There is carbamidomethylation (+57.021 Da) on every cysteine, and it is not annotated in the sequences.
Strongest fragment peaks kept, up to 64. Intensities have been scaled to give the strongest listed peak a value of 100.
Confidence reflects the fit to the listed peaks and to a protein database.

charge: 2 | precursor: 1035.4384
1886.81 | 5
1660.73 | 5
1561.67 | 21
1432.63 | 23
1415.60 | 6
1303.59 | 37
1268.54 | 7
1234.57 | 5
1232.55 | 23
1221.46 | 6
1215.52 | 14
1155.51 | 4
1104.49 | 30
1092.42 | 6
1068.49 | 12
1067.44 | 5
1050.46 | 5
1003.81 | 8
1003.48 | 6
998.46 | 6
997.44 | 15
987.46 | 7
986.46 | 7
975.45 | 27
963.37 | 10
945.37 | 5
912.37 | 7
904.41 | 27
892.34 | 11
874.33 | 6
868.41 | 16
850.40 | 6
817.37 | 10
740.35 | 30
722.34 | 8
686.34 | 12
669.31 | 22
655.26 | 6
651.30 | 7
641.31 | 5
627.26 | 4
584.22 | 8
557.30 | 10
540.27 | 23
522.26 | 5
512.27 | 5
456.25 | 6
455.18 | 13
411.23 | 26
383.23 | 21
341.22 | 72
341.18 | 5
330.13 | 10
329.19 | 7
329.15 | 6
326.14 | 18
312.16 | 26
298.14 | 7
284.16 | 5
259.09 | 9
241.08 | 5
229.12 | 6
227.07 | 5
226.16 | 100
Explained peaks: y_3 at 341.22, y_4 at 456.25, y_5 at 557.30, y_6 at 686.34, y_7 at 817.37, y_8 at 904.41, y_9 at 975.45, y_10 at 1104.49, y_11 at 1232.55, y_12 at 1303.59, y_13 at 1432.63, y_14 at 1561.67, y_15 at 1660.73, y_2-H2O at 226.16, y_11-NH3 at 1215.52, b_3-H3PO4 at 312.16, b_4-H3PO4 at 411.23, b_5-H3PO4 at 540.27, b_6-H3PO4 at 669.31, b_7-H3PO4 at 740.35, b_8-H3PO4 at 868.41, b_9-H3PO4 at 997.44, b_10-H3PO4 at 1068.49, b_11-H3PO4 at 1155.51, b_13-H3PO4 at 1415.60, int(EV) at 229.12, int(EE-H2O) at 241.08, int(EE) at 259.09, int(EAQ) at 329.15, int(EEA) at 330.13, int(DPK) at 341.18
Hits:
* LS[Phospho]EVEEAQEASMETDPKP [99%]
Share of listed intensity explained: 72%; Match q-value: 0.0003; Order taken from the database: L1-E3, P16-P18

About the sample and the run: Species: Homo sapiens. Sample details: strain: Jurkat (CD22BBz CAR clone) co-incubated with NALM6; material: cells; time: 15 min co-incubation; extract: phosphopeptides (TiO2 and Fe-NTA enrichment); fraction: high pH fraction 6. The digestion used trypsin. Peptides were fragmented with HCD and the spectra were recorded on Q Exactive HF-X.